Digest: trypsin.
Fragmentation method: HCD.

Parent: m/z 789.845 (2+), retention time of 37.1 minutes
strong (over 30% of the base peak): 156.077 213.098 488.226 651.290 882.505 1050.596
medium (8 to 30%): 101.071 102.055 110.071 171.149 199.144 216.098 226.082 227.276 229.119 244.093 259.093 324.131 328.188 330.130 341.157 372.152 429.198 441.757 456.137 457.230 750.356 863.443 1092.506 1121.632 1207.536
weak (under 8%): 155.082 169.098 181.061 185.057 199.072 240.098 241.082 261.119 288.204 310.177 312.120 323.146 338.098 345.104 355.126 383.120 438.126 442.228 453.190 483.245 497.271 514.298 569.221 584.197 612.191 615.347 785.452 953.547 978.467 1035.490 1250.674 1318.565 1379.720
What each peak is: y1 +H = 156.077 | y2 +G = 213.098 | y3 +Q = 341.157 | y4 +F = 488.226 | y5 +Y = 651.290 | y6 +V = 750.356 | y7 +L = 863.443 | y8 +D = 978.467 | y9 +G = 1035.490 | y10 +G = 1092.506 | y11 +D = 1207.536 | b2 +NE = 244.093 | b3 +Q = 372.152 | y3-H2O = 323.146 | y3-NH3 = 324.131 | y12-NH3 = 1318.565 | b2-H2O = 226.082 | b3-NH3 = 355.126 | b6-NH3 = 584.197 | a2 = 216.098 | DL internal = 229.119 | DLV internal = 328.188 | DGGD internal = 345.104 | imm(Q) = 101.071 | imm(E) = 102.055 | imm(H) = 110.071
Match: NEQDGGDLVYFQGH [99%]
Theoretical neutral mass: 1577.6746 Da
Backbone bonds with an ion: 12 of 13
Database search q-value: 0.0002
Observed mass: 1577.675 Da
Order taken from the database: N1-E2